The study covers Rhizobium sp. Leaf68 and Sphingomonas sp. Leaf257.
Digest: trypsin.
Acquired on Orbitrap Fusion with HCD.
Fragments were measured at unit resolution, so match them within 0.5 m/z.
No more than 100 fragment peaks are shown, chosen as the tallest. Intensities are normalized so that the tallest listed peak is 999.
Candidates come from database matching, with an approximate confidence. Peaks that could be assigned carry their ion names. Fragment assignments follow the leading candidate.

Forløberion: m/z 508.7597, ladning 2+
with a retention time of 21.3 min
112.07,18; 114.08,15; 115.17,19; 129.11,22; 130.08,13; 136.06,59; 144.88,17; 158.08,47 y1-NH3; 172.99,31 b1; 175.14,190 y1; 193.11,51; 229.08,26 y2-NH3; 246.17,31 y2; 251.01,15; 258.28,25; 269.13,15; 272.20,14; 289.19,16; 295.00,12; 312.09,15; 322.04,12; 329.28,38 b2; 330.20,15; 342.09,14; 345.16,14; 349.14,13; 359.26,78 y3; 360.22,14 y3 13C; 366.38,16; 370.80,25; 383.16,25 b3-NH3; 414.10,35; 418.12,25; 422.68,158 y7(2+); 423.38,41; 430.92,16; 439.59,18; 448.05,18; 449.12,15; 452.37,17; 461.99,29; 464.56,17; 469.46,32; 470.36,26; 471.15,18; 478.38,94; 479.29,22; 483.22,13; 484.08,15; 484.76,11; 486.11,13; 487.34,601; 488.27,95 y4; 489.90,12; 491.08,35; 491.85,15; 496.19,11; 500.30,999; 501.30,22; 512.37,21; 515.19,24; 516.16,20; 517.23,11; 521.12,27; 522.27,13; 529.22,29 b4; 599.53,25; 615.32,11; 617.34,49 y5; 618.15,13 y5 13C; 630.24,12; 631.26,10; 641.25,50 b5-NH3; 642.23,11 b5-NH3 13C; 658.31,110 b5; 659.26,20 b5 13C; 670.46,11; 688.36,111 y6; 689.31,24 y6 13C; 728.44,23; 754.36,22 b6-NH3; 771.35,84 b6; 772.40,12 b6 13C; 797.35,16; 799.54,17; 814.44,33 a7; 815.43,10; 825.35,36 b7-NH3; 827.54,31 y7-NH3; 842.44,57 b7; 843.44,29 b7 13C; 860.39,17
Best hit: (carb)-ERAEELAR
Assignment confidence: fairly confident
Modified residues: carbamylation on the N-terminus | Error: +0.2 ppm | Bonds covered: 7 of 7 | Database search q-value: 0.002 | Neutral mass: 1015.505 Da